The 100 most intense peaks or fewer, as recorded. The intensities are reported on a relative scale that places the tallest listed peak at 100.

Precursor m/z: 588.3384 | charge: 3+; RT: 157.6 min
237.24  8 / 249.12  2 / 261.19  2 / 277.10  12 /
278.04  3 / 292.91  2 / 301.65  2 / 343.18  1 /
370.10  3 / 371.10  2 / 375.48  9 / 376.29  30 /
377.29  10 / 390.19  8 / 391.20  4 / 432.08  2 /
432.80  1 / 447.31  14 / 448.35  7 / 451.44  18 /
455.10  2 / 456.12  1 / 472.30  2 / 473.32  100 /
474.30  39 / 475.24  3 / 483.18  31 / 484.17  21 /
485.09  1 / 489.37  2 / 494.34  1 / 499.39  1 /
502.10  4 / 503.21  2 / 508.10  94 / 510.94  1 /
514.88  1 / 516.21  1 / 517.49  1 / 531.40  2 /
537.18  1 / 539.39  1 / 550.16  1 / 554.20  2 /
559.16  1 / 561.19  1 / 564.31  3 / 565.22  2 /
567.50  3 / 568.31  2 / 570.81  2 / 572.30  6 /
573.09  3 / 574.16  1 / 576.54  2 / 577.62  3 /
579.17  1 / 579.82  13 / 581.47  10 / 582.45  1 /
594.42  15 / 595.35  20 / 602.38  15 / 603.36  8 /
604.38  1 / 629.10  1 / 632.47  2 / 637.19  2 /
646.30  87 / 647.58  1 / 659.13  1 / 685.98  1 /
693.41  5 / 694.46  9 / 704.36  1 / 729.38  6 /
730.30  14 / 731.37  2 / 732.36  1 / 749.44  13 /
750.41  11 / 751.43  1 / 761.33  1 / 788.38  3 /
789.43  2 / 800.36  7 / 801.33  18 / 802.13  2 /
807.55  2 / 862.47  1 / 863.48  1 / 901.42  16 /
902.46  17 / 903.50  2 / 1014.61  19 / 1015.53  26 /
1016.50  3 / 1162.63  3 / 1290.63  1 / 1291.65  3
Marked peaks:
237.24  y2++
375.48  y4++
376.29  y1
377.29  y1 13C
451.44  b7++
473.32  y2
474.30  y2 13C
508.10  b8++
581.47  y8++ or b9++
602.38  y3 or b4
646.30  b10++
694.46  b11++
749.44  y4
788.38  b6
901.42  b7
1014.61  b8
Putative peptide: [TMT6plex]-LSN[Deamidated]GADILFEPK[TMT6plex] [90%]
Modified residues: a TMT 6/10/11-plex tag on the N-terminus, deamidation on N3 and a TMT 6/10/11-plex tag on K12
Calculated monoisotopic mass: 1761.9918 Da
Mass error: +0.9 ppm
Share of listed intensity explained: 56%
Species: Homo sapiens
Measured neutral mass: 1761.993 Da
Order taken from the database: L1-D6, F9-E10

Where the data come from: The sample was prepared from Homo sapiens. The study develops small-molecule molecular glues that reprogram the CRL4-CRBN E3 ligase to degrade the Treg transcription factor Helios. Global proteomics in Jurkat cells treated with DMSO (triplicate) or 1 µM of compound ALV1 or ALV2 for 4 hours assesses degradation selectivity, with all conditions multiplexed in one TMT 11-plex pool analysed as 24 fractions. Experimental condition: run type: fraction series; strain: Jurkat; material: cells; health: T-cell acute lymphoblastic leukemia cell line; time: 4 hours; tmt channels: vehicle (DMSO) x3, ALV1 1 µM, ALV2 1 µM; fraction: 5. Proteins were digested with trypsin. Tandem mass spectra were obtained on Orbitrap Fusion Lumos by means of CID fragmentation. Fragment tolerance: 0.5 m/z.